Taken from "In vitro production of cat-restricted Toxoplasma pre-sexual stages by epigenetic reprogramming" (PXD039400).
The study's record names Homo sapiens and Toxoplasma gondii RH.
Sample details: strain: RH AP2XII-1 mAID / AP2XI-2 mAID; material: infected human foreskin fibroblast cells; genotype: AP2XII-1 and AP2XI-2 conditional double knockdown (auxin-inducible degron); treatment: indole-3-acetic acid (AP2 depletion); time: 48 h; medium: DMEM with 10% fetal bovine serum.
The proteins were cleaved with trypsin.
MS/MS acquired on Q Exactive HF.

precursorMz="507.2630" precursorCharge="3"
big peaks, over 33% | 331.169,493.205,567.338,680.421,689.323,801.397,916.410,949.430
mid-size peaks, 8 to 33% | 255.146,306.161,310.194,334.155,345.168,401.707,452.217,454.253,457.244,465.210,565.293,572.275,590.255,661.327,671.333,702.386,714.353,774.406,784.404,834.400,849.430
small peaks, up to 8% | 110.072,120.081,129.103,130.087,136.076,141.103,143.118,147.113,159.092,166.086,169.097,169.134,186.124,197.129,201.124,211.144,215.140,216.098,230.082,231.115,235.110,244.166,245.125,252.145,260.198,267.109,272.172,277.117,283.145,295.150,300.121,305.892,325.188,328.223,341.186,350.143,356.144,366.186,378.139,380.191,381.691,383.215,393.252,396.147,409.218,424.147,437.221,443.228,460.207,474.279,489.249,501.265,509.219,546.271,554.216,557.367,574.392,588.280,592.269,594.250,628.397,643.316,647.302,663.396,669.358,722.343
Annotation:
m/z 147.11: y1 +K
m/z 457.24: y3 +FY
m/z 572.28: y4 +D
m/z 671.33: y5 +V
m/z 834.40: y6 +Y
m/z 949.43: y7 +D
m/z 647.30: y10²⁺ +TDK
m/z 328.22: b3 +LLT
m/z 849.43: b7
m/z 129.10: y1-H2O
m/z 130.09: y1-NH3
m/z 501.27: precursor-H2O³⁺
m/z 120.08: Imm-F
m/z 136.08: Imm-Y
Peptide call: LLTDKDYVDFYK (prob. 0.99)
Mods: none; Calculated mass: 1518.7606 Da; Mass error: +4.3 ppm; Cleavages seen: 8 of 11; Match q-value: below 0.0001